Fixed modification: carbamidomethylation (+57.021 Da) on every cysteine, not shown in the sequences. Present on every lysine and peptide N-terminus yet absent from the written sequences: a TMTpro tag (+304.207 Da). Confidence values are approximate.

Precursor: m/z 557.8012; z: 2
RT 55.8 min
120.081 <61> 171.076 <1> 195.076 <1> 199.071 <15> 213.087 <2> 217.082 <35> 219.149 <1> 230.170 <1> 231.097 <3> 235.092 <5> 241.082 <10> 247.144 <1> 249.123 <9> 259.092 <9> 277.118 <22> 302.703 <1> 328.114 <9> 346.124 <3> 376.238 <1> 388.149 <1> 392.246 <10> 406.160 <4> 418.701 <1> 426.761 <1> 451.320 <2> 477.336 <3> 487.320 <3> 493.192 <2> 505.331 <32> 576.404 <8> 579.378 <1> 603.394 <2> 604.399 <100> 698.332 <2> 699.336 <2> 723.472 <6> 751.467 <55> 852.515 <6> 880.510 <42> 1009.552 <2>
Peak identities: 235.092 y2, 392.246 b1, 505.331 b2, 604.399 b3, 751.467 b4, 880.510 b5, 1009.552 b6, 217.082 y2-H2O, 346.124 y3-H2O, 493.192 y4-H2O, 487.320 b2-H2O, 477.336 a2, 576.404 a3, 723.472 a4, 852.515 a5, 219.149 int VF-CO, 231.097 int EE-CO, 241.082 int EE-H2O, 247.144 int VF, 249.123 int FE-CO, 259.092 int EE, 277.118 int FE, 388.149 int FEE-H2O, 406.160 int FEE, 120.081 imm(F)
First choice: SLVFEES
How sure: secure
Monoisotopic mass: 1113.5878 Da
Intensity explained: 91%
Cleavages seen: 6 of 6
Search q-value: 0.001
Neutral mass: 1113.588 Da

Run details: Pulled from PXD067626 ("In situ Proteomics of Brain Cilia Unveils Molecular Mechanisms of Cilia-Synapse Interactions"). Organism of origin: Mus musculus. Proteins were proteolysed with trypsin. The peptide ions were fragmented by HCD.